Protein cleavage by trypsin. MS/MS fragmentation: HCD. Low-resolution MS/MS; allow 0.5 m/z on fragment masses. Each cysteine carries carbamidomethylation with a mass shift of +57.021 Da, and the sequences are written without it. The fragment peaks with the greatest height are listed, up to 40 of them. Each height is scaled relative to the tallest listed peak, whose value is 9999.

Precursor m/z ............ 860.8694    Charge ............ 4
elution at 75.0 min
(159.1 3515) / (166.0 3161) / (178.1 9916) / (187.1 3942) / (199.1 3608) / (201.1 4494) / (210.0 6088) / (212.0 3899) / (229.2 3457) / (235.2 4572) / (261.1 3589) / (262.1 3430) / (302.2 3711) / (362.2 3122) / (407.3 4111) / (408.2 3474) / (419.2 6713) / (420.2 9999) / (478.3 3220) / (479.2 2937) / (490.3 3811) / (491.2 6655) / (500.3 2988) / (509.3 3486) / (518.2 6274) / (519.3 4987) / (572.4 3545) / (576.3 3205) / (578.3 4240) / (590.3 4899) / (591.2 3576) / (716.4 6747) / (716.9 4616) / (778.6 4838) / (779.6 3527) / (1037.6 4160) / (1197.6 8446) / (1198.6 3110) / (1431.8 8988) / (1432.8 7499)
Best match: EVECTTYSEICTMEYIPHCGSDGIVYGNR
Probability: 90%
Runners-up: nothing close
Molecular formula: C144H218N38O52S4
Calculated monoisotopic mass: 3439.4465 Da
Bonds covered: 7 of 28
Neutral mass: 3439.448 Da
Residues the ladder does not order: E1-V2, E3-C4, T5-I16, P17-H18, G20-D22, G23-V25, Y26-R29
Peak identities: y13 1431.8; y11 1197.6; y13 M+1 1432.8; y13(2+) 716.4; b4 518.2; y7 778.6; y10 1037.6; y4 509.3; b2 229.2; y11 M+1 1198.6; b4-H2O 500.3